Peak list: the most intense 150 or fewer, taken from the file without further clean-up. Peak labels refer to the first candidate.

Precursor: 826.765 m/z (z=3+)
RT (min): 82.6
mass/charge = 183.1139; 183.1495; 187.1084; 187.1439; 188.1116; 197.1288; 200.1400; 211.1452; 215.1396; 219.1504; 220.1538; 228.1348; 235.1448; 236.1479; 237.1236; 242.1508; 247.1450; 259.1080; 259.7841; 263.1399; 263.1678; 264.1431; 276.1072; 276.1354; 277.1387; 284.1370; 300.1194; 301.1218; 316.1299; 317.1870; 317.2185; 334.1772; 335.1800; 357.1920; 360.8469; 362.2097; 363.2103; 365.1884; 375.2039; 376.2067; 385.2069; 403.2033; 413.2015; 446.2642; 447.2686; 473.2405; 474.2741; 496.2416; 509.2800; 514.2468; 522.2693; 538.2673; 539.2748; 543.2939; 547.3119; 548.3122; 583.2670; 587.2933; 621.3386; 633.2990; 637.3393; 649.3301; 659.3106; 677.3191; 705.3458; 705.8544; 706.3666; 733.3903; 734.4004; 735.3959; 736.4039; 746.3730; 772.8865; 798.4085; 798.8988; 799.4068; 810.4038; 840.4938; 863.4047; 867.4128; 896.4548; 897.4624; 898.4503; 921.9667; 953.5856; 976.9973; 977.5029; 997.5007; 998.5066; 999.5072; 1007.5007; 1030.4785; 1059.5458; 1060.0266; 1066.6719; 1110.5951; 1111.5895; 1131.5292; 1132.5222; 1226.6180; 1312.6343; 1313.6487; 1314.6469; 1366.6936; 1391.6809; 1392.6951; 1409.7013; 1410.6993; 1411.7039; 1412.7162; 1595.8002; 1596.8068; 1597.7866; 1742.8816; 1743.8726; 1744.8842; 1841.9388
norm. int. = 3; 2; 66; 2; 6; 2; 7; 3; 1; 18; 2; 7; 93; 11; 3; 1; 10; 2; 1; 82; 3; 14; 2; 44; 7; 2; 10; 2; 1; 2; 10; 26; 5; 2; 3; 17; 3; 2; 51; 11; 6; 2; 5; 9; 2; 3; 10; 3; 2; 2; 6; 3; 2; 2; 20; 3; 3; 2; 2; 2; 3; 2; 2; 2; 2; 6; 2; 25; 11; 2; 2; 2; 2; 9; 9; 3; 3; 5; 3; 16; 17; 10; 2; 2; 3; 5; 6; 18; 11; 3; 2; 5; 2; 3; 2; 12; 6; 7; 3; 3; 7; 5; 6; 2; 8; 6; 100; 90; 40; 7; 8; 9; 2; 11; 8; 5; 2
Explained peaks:
317.2185  y3
446.2642  y4
547.3119  y5
733.3903  y6
896.4548  y7
997.5007  y8
1110.5951  y9
1312.6343  y11
1409.7013  y12
705.3458  y12^2
1595.8002  y13
798.4085  y13^2
1742.8816  y14
1841.9388  y15
263.1399  b2
362.2097  b3
509.2800  b4
637.3393  b5
1391.6809  y12-H2O
976.9973  y16-NH3^2
235.1448  a2
187.1439  int(LT-CO)
197.1288  int(LT-H2O)
200.1400  int(QV-CO)
215.1396  int(LT)
219.1504  int(VF-CO)
228.1348  int(QV)
247.1450  int(VF)
276.1354  int(FQ)
300.1194  int(PSD)
334.1772  int(FK(cm))
375.2039  int(VFQ)
413.2015  int(PSDL)
474.2741  int(VFQV)
522.2693  int(FQVF)
538.2673  int(YVFQ)
677.3191  int(PSDLTY)
220.1538  int(VF-CO)+i
236.1479  a2+i
264.1431  b2+i
277.1387  int(FQ)+i
301.1218  int(PSD)+i
335.1800  int(FK(cm))+i
363.2103  b3+i
376.2067  int(VFQ)+i
447.2686  y4+i
548.3122  y5+i
734.4004  y6+i
897.4624  y7+i
977.5029  y16-NH3^2+i
998.5066  y8+i
999.5072  y8+2i
1111.5895  y9+i
1313.6487  y11+i
1314.6469  y11+2i
1392.6951  y12-H2O+i
1410.6993  y12+i
1411.7039  y12+2i
1412.7162  y12+3i
1596.8068  y13+i
1743.8726  y14+i
1744.8842  y14+2i
Peptide candidates:
1) VYVFQVFK(cm)PSDLTYWTEGLK [favoured, 75%]

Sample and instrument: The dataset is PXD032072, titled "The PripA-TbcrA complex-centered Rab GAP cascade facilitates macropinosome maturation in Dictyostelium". Derived from Dictyostelium discoideum. Peptides were generated by digestion with trypsin. Fragmentation: HCD; instrument: Q Exactive.